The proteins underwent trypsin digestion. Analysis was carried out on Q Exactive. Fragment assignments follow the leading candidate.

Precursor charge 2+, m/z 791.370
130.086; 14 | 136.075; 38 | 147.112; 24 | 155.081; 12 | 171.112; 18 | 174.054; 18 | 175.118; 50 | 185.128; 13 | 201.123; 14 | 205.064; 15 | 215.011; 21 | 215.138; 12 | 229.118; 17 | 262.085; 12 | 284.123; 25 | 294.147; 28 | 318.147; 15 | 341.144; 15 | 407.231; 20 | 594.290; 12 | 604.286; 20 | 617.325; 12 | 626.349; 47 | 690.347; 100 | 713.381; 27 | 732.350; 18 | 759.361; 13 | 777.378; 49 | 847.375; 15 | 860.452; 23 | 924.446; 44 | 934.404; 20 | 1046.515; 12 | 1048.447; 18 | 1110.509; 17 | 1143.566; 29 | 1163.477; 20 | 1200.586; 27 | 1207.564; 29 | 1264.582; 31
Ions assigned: y1 +K at 147.112; y2 +M[Oxidation] at 294.147; y3 +L at 407.231; y6 +PGE at 690.347; y7 +S at 777.378; y8 +F at 924.446; y10 +GE at 1110.509; y11 +P at 1207.564; y11++ at 604.286; y12 +G at 1264.582; b2 +IG at 171.112; b3 +M[Oxidation] at 318.147; y1-NH3 at 130.086; y6-CH4SO at 626.349; y7-CH4SO at 713.381; y7-H2O at 759.361; y8-CH4SO at 860.452; y10-CH4SO at 1046.515; y11-CH4SO at 1143.566; y12-CH4SO at 1200.586; b7-CH4SO at 594.290; internal-GP at 155.081; internal-GM[Oxidation] at 205.064; internal-GM[Oxidation]G at 262.085; internal-PGE at 284.123; internal-GPGE at 341.144
Candidates, best first:
- IGM[Oxidation]GPGEFSPGELM[Oxidation]K [very strong]
Modified residues: oxidation on M3 and oxidation on M14
Theoretical neutral mass: 1580.7215 Da
Intensity explained: 70%
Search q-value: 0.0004